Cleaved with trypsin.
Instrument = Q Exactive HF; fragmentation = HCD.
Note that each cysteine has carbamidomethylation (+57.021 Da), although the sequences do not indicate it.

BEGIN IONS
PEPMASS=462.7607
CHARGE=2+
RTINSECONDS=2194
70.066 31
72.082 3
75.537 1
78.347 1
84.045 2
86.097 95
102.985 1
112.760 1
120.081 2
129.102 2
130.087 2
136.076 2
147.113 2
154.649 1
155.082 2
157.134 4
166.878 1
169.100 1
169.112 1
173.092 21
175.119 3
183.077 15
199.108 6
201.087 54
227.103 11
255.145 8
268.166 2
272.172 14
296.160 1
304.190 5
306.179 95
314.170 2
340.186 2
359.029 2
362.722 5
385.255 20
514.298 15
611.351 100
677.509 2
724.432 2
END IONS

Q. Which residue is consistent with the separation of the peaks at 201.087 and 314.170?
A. The interval measures 113.083 and matches leucine or isoleucine (L/I), residue mass 113.084.

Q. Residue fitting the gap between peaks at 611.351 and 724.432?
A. With a residue mass of 113.084, leucine or isoleucine (L/I) matches the gap of 113.081.

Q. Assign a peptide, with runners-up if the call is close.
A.
- EALPEIPR [firm, 99%]

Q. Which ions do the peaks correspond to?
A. 175.119 = y1, 272.172 = y2, 385.255 = y3, 514.298 = y4, 611.351 = y5, 306.179 = y5++, 724.432 = y6, 362.722 = y6++, 201.087 = b2, 314.170 = b3, 255.145 = y2-NH3, 183.077 = b2-H2O, 296.160 = b3-H2O, 173.092 = a2, 199.108 = int PE-CO, 227.103 = int PE, 340.186 = int LPE, 70.066 = immonium P, 84.045 = immonium E-H2O, 86.097 = immonium L/I

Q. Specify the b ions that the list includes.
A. b2 and b3.

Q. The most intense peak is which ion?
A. Ion: y5. m/z: 611.351. Corresponds to the last 5 residues (PEIPR), charge 1+.